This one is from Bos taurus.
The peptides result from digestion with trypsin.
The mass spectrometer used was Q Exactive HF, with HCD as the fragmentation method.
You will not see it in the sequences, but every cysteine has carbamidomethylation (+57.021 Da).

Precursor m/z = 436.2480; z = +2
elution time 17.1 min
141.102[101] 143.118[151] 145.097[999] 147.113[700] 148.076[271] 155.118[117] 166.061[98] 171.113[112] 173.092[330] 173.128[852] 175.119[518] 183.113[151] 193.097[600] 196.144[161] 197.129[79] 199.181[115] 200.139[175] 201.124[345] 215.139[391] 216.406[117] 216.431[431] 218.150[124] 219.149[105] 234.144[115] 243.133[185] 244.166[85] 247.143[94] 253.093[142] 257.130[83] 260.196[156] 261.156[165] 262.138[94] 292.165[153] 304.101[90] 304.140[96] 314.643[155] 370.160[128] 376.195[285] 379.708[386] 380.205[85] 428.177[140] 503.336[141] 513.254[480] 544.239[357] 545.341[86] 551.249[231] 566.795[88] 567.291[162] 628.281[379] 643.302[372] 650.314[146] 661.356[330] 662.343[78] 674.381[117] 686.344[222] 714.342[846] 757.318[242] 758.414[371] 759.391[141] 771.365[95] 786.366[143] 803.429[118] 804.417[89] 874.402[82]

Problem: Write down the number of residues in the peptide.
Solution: Residues: 8.

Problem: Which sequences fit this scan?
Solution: IPSNELAK - secure, 98%

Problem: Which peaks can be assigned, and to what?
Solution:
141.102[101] [?] 143.118[151] [?] 145.097[999] [?] 147.113[700] [y1+] 148.076[271] [?] 155.118[117] [?] 166.061[98] [?] 171.113[112] [?] 173.092[330] [?] 173.128[852] [?] 175.119[518] [?] 183.113[151] [?] 193.097[600] [?] 196.144[161] [?] 197.129[79] [?] 199.181[115] [?] 200.139[175] [y2-H2O+] 201.124[345] [y2-NH3+] 215.139[391] [?] 216.406[117] [?] 216.431[431] [?] 218.150[124] [y2+] 219.149[105] [?] 234.144[115] [?] 243.133[185] [?] 244.166[85] [?] 247.143[94] [?] 253.093[142] [?] 257.130[83] [?] 260.196[156] [?] 261.156[165] [?] 262.138[94] [?] 292.165[153] [?] 304.101[90] [?] 304.140[96] [?] 314.643[155] [?] 370.160[128] [?] 376.195[285] [?] 379.708[386] [y7++] 380.205[85] [?] 428.177[140] [?] 503.336[141] [?] 513.254[480] [?] 544.239[357] [?] 545.341[86] [?] 551.249[231] [?] 566.795[88] [?] 567.291[162] [?] 628.281[379] [?] 643.302[372] [?] 650.314[146] [?] 661.356[330] [y6+] 662.343[78] [?] 674.381[117] [?] 686.344[222] [?] 714.342[846] [?] 757.318[242] [?] 758.414[371] [y7+] 759.391[141] [?] 771.365[95] [?] 786.366[143] [?] 803.429[118] [?] 804.417[89] [?] 874.402[82] [?]

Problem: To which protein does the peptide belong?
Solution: Myoferlin (MYOF, F1N3I4), residues 681 to 688.

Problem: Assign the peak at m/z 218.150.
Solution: Ion: y2+. m/z: 218.150. Corresponds to the last 2 residues (AK), charge 1+.

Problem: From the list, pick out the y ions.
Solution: y1, y2, y6 and y7.